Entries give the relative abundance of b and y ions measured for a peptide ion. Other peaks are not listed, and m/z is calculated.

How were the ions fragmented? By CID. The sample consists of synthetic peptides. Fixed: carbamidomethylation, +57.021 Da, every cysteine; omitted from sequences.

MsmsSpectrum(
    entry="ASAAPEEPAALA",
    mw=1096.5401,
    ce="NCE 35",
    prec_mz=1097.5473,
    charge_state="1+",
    peaks=[(442.27,0.21,"y(5)"),(571.31,0.04,"y(6)"),(656.29,0.13,"b(7)"),(753.34,0.02,"b(8)"),(797.40,0.76,"y(8)"),(824.38,0.12,"b(9)"),(868.44,0.24,"y(9)"),(895.42,0.47,"b(10)"),(939.48,0.06,"y(10)"),(1008.50,1.00,"b(11)")]
)

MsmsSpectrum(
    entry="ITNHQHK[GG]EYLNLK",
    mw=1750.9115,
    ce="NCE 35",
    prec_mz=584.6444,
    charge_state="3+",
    peaks=[(187.62,0.06,"y(3) 2+"),(215.14,0.06,"b(2)"),(244.17,0.02,"y(4) 2+"),(260.20,0.06,"y(2)"),(297.65,0.01,"b(5) 2+"),(325.70,0.02,"y(5) 2+"),(329.18,0.01,"b(3)"),(366.18,0.09,"b(6) 2+"),(374.24,0.07,"y(3)"),(390.22,0.02,"y(6) 2+"),(466.24,0.09,"b(4)"),(487.32,0.43,"y(4)"),(511.29,0.39,"y(7) 2+"),(551.77,0.30,"b(8) 2+"),(579.82,0.02,"y(8) 2+"),(594.30,0.06,"b(5)"),(633.30,0.13,"b(9) 2+"),(643.85,0.10,"y(9) 2+"),(650.39,0.29,"y(5)"),(689.85,0.11,"b(10) 2+"),(712.38,0.48,"y(10) 2+"),(731.36,0.20,"b(6)"),(746.87,0.21,"b(11) 2+"),(769.40,0.62,"y(11) 2+"),(779.43,0.40,"y(6)"),(803.41,0.34,"b(12) 2+"),(819.92,1.00,"y(12) 2+"),(973.50,0.02,"b(7)"),(1021.57,0.15,"y(7)"),(1102.54,0.01,"b(8)"),(1158.63,0.03,"y(8)"),(1265.60,0.01,"b(9)")]
)

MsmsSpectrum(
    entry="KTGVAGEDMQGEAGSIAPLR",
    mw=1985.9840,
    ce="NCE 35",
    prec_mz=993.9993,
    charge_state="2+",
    peaks=[(385.26,0.33,"y(3)"),(386.24,0.09,"b(4)"),(456.29,0.38,"y(4)"),(457.28,0.13,"b(5)"),(514.30,0.05,"b(6)"),(537.75,0.02,"b(11) 2+"),(569.38,0.11,"y(5)"),(602.27,0.01,"b(12) 2+"),(615.32,0.03,"y(12) 2+"),(643.34,0.16,"b(7)"),(656.41,0.13,"y(6)"),(666.30,0.02,"b(14) 2+"),(713.43,0.38,"y(7)"),(737.35,0.02,"y(14) 2+"),(758.37,0.55,"b(8)"),(766.36,0.02,"b(16) 2+"),(784.47,0.65,"y(8)"),(801.38,0.06,"y(16) 2+"),(801.88,0.04,"b(17) 2+"),(850.40,0.03,"b(18) 2+"),(879.43,0.07,"y(18) 2+"),(889.41,0.14,"b(9)"),(906.94,0.03,"b(19) 2+"),(913.51,0.17,"y(9)"),(929.95,0.26,"y(19) 2+"),(970.53,0.76,"y(10)"),(1017.47,0.14,"b(10)"),(1074.49,0.05,"b(11)"),(1098.59,0.38,"y(11)"),(1203.53,0.22,"b(12)"),(1229.63,1.00,"y(12)"),(1274.57,0.13,"b(13)"),(1331.59,0.07,"b(14)"),(1344.66,0.52,"y(13)"),(1418.62,0.08,"b(15)"),(1473.70,0.13,"y(14)"),(1530.72,0.49,"y(15)"),(1531.71,0.51,"b(16)"),(1601.76,0.38,"y(16)"),(1602.74,0.52,"b(17)"),(1700.83,0.05,"y(17)"),(1757.85,0.12,"y(18)"),(1812.88,0.06,"b(19)"),(1858.90,0.05,"y(19)")]
)

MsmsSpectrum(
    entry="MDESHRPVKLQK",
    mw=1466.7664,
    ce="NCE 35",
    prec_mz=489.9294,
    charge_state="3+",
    peaks=[(247.07,0.14,"b(2)"),(356.74,0.08,"y(6) 2+"),(376.12,0.05,"b(3)"),(378.66,0.11,"b(6) 2+"),(388.26,0.03,"y(3)"),(434.79,0.06,"y(7) 2+"),(463.15,0.04,"b(4)"),(503.32,0.10,"y(8) 2+"),(540.77,0.01,"b(9) 2+"),(546.84,0.20,"y(9) 2+"),(597.31,0.03,"b(10) 2+"),(600.21,0.01,"b(5)"),(611.36,0.29,"y(10) 2+"),(615.42,0.01,"y(5)"),(661.34,0.16,"b(11) 2+"),(668.87,1.00,"y(11) 2+"),(712.47,0.08,"y(6)"),(756.31,0.04,"b(6)")]
)

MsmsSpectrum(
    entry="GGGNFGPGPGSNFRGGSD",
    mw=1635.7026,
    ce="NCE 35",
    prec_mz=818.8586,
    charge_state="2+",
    peaks=[(286.11,0.02,"b(4)"),(433.18,0.11,"b(5)"),(490.20,0.06,"b(6)"),(491.22,0.21,"y(5)"),(497.22,0.06,"y(10) 2+"),(525.73,0.04,"y(11) 2+"),(574.26,0.36,"y(12) 2+"),(587.26,0.05,"b(7)"),(602.77,0.25,"y(13) 2+"),(638.29,0.25,"y(6)"),(644.28,0.12,"b(8)"),(651.80,0.25,"b(14) 2+"),(676.30,0.30,"y(14) 2+"),(680.31,0.08,"b(15) 2+"),(708.82,0.12,"b(16) 2+"),(733.33,0.19,"y(15) 2+"),(741.33,0.05,"b(9)"),(752.33,0.74,"y(7)"),(761.84,0.38,"y(16) 2+"),(790.35,0.10,"y(17) 2+"),(798.35,0.14,"b(10)"),(839.36,0.15,"y(8)"),(885.38,0.05,"b(11)"),(896.39,0.08,"y(9)"),(993.44,0.52,"y(10)"),(999.43,0.06,"b(12)"),(1050.46,0.16,"y(11)"),(1146.50,0.06,"b(13)"),(1147.51,1.00,"y(12)"),(1204.53,0.79,"y(13)"),(1302.60,0.06,"b(14)"),(1351.60,0.06,"y(14)")]
)

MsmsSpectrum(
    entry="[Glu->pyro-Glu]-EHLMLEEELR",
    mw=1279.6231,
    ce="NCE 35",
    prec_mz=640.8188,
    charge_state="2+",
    peaks=[(249.10,0.52,"b(2)"),(288.20,0.18,"y(2)"),(303.66,0.17,"b(5) 2+"),(338.17,0.12,"y(5) 2+"),(362.18,0.68,"b(3)"),(417.25,0.17,"y(3)"),(493.22,0.60,"b(4)"),(497.22,0.01,"b(8) 2+"),(516.77,0.07,"y(8) 2+"),(546.29,0.37,"y(4)"),(553.76,0.09,"b(9) 2+"),(585.30,0.01,"y(9) 2+"),(606.31,0.38,"b(5)"),(675.33,0.91,"y(5)"),(735.35,0.42,"b(6)"),(788.41,1.00,"y(6)"),(864.39,0.09,"b(7)"),(919.46,0.62,"y(7)"),(993.43,0.15,"b(8)"),(1032.54,0.49,"y(8)"),(1106.52,0.07,"b(9)")]
)

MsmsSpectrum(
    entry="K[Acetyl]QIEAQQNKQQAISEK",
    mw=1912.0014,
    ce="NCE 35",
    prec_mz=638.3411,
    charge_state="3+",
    peaks=[(299.17,0.16,"b(2)"),(363.19,0.06,"y(3)"),(412.26,0.07,"b(3)"),(466.26,0.02,"y(8) 2+"),(476.27,0.02,"y(4)"),(523.29,0.02,"y(9) 2+"),(541.30,0.04,"b(4)"),(547.31,0.04,"y(5)"),(587.31,0.02,"y(10) 2+"),(612.34,0.02,"b(5)"),(619.83,0.01,"b(10) 2+"),(675.37,0.02,"y(6)"),(686.86,0.16,"y(12) 2+"),(719.38,0.02,"b(12) 2+"),(740.39,0.02,"b(6)"),(751.38,0.33,"y(13) 2+"),(775.92,0.01,"b(13) 2+"),(803.43,0.03,"y(7)"),(807.93,1.00,"y(14) 2+"),(871.96,0.08,"y(15) 2+"),(931.52,0.01,"y(8)")]
)

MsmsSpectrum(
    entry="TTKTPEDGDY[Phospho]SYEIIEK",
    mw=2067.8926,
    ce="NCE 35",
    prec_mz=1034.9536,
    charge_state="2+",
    peaks=[(331.20,0.07,"b(3)"),(389.24,0.11,"y(3)"),(432.25,0.29,"b(4)"),(502.32,0.10,"y(4)"),(594.73,0.01,"b(10) 2+"),(631.37,0.04,"y(5)"),(658.34,0.04,"b(6)"),(770.81,0.02,"y(12) 2+"),(773.37,0.36,"b(7)"),(784.30,0.03,"b(13) 2+"),(794.43,0.05,"y(6)"),(819.33,0.09,"y(13) 2+"),(830.39,0.06,"b(8)"),(840.84,0.05,"b(14) 2+"),(869.86,0.20,"y(14) 2+"),(881.46,0.05,"y(7)"),(897.38,0.02,"b(15) 2+"),(933.91,0.48,"y(15) 2+"),(945.42,0.12,"b(9)"),(961.90,0.04,"b(16) 2+"),(984.43,0.04,"y(16) 2+"),(1124.49,0.24,"y(8)"),(1188.45,0.04,"b(10)"),(1239.52,0.04,"y(9)"),(1275.48,0.01,"b(11)"),(1296.54,1.00,"y(10)"),(1411.57,0.18,"y(11)"),(1438.54,0.02,"b(12)"),(1540.61,0.06,"y(12)"),(1567.58,0.08,"b(13)"),(1637.66,0.88,"y(13)"),(1680.67,0.13,"b(14)"),(1738.71,0.20,"y(14)"),(1793.75,0.09,"b(15)"),(1922.79,0.03,"b(16)")]
)

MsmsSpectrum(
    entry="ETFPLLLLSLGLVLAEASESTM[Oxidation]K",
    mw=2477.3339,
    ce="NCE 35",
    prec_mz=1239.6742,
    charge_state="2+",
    peaks=[(395.20,0.03,"y(3)"),(482.23,0.10,"y(4)"),(588.30,0.02,"b(5)"),(611.27,0.07,"y(5)"),(647.83,0.01,"y(12) 2+"),(676.34,0.02,"y(13) 2+"),(698.30,0.16,"y(6)"),(701.39,0.04,"b(6)"),(732.88,0.03,"y(14) 2+"),(769.34,0.17,"y(7)"),(814.47,0.07,"b(7)"),(832.94,0.01,"y(16) 2+"),(898.38,0.37,"y(8)"),(927.55,0.04,"b(8)"),(946.03,0.01,"y(18) 2+"),(969.42,0.54,"y(9)"),(1002.57,0.02,"y(19) 2+"),(1014.59,0.06,"b(9)"),(1051.09,0.10,"y(20) 2+"),(1082.50,0.72,"y(10)"),(1124.63,0.04,"y(21) 2+"),(1127.67,0.11,"b(10)"),(1175.15,0.14,"y(22) 2+"),(1181.57,0.41,"y(11)"),(1184.69,0.12,"b(11)"),(1294.66,0.13,"y(12)"),(1297.78,0.08,"b(12)"),(1351.68,1.00,"y(13)"),(1396.84,0.12,"b(13)"),(1464.76,0.15,"y(14)"),(1509.93,0.15,"b(14)"),(1551.79,0.35,"y(15)"),(1580.97,0.09,"b(15)"),(1664.88,0.16,"y(16)"),(1710.01,0.03,"b(16)"),(1777.96,0.09,"y(17)"),(1781.05,0.06,"b(17)"),(1868.08,0.04,"b(18)"),(1891.05,0.03,"y(18)")]
)

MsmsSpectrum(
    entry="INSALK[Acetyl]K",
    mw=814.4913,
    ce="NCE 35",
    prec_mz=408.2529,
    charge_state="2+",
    peaks=[(147.11,0.04,"y(1)"),(228.13,0.46,"b(2)"),(294.69,0.01,"y(5) 2+"),(315.17,0.08,"b(3)"),(317.22,0.07,"y(2)"),(351.71,0.02,"y(6) 2+"),(386.20,0.31,"b(4)"),(430.30,0.16,"y(3)"),(499.29,0.04,"b(5)"),(501.34,0.16,"y(4)"),(588.37,1.00,"y(5)"),(669.39,0.06,"b(6)"),(702.41,0.26,"y(6)")]
)

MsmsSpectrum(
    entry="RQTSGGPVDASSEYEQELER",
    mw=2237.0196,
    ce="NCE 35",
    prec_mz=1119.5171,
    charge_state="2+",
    peaks=[(417.25,0.03,"y(3)"),(530.27,0.01,"b(5)"),(546.29,0.01,"y(4)"),(587.29,0.01,"b(6)"),(674.35,0.08,"y(5)"),(684.34,0.01,"b(7)"),(783.41,0.03,"b(8)"),(803.39,0.01,"y(6)"),(826.38,0.04,"y(14) 2+"),(898.44,0.91,"b(9)"),(966.45,0.12,"y(7)"),(967.94,0.04,"b(18) 2+"),(969.47,0.03,"b(10)"),(1056.51,0.03,"b(11)"),(1095.50,0.03,"y(8)"),(1182.53,0.02,"y(9)"),(1269.56,0.03,"y(10)"),(1272.58,0.10,"b(13)"),(1340.60,1.00,"y(11)"),(1435.64,0.03,"b(14)"),(1455.62,0.04,"y(12)"),(1564.69,0.10,"b(15)"),(1651.74,0.02,"y(14)"),(1692.75,0.02,"b(16)"),(1708.77,0.02,"y(15)"),(1765.79,0.02,"y(16)"),(1821.79,0.05,"b(17)"),(1852.82,0.01,"y(17)"),(1934.87,0.01,"b(18)"),(1953.87,0.01,"y(18)")]
)

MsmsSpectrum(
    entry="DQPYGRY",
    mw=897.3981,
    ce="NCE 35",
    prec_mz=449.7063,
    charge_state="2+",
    peaks=[(182.08,0.02,"y(1)"),(244.09,0.46,"b(2)"),(328.16,0.16,"y(5) 2+"),(359.17,0.01,"b(6) 2+"),(395.20,0.03,"y(3)"),(504.21,0.01,"b(4)"),(558.27,0.02,"y(4)"),(655.32,1.00,"y(5)"),(717.33,0.02,"b(6)")]
)